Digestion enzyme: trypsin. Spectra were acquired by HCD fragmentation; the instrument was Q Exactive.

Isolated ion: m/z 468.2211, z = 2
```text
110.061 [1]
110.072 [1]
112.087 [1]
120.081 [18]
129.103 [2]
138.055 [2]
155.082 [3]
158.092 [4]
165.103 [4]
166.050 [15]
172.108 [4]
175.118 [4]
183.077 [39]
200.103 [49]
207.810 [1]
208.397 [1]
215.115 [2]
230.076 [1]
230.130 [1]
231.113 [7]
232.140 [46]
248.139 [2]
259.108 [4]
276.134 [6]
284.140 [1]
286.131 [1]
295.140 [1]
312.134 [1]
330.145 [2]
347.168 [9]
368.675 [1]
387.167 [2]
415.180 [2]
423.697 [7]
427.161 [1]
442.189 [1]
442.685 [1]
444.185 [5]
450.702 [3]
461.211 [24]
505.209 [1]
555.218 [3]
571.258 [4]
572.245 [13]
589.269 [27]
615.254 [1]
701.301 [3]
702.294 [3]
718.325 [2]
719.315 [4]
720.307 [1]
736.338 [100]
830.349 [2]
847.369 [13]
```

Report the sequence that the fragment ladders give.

The 2+ precursor at m/z 468.2211 corresponds to a neutral mass of 934.428 Da.

The y ions, taken from the C-terminus, build up from water plus a proton (19.018):
y1 175.118: +156.100 = R
y2 232.140: +57.022 = G
y4 461.211: +229.071 = tentatively D + N, order unknown
y6 736.338: +275.127 = tentatively F + Q, or K + M(+15.99), order unknown
Between the last y ion and the whole peptide (MH+): 199.10 = tentatively A + Q, order unknown

b ladder as read from the N-terminus, with a proton (1.007) as the base:
b2 200.103: +199.096 = tentatively A + Q, order unknown
b3 347.168: +147.065 = F
b5 589.269: +242.101 = tentatively N + Q, order unknown
MH+ less water exceeds the last b ion by 328.16, corresponding to a gap, not read here

The complement of y 461.211 lies 128.06 from b 347.168: Q
The complement of y 461.211 lies 114.04 from b 589.269: N
The complement of y 232.140 lies 115.03 from b 589.269: D

These steps get as far as {199.096}FQNDGR, leaving the gaps open.

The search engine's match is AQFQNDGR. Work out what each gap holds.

199.096 Da is AQ, whose residues add up to 199.096.
Peptide mass: 934.426 Da (calculated).

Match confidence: confident
Matched peaks: R-NH3 immonium (112.087) | F immonium (120.081) | y1-NH3 (158.092) | a2 (172.108) | y1 (175.118) | b2-NH3 (183.077) | b2 (200.103) | y2-NH3 (215.115) | ND internal (230.076) | y4(2+) (231.113) | y2 (232.140) | QF-CO internal (248.139) | QF internal (276.134) | y5-H2O(2+) (286.131) | y5(2+) (295.140) | b3-NH3 (330.145) | b3 (347.168) | y6(2+) (368.675) | y7-H2O(2+) (423.697) | y4-NH3 (444.185) | y4 (461.211) | b5-H2O (571.258) | b5-NH3 (572.245) | b5 (589.269) | y6-H2O (718.325) | y6-NH3 (719.315) | y6 (736.338) | y7-NH3 (847.369)